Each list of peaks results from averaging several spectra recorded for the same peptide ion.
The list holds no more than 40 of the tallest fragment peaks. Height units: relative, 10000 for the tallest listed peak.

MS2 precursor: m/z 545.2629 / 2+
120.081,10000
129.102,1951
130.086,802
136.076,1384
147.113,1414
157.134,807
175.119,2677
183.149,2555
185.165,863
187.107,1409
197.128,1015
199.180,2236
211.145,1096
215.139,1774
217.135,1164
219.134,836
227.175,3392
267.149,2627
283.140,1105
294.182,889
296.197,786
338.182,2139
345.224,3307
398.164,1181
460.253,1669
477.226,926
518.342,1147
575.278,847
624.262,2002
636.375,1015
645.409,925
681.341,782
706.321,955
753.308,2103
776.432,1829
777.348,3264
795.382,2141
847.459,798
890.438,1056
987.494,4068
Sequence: FFNFNAAMK (high, 90%)
Chemical formula: C52H72N12O12S; Bonds covered: 3 of 8
Explained peaks: immonium F = 120.08, y1-H2O = 129.10, y1-NH3 = 130.09, y1 = 147.11, a2 = 267.15, y6 = 681.34, y7 = 795.38

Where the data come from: Sample species: Escherichia coli. Tandem mass spectra were obtained by HCD.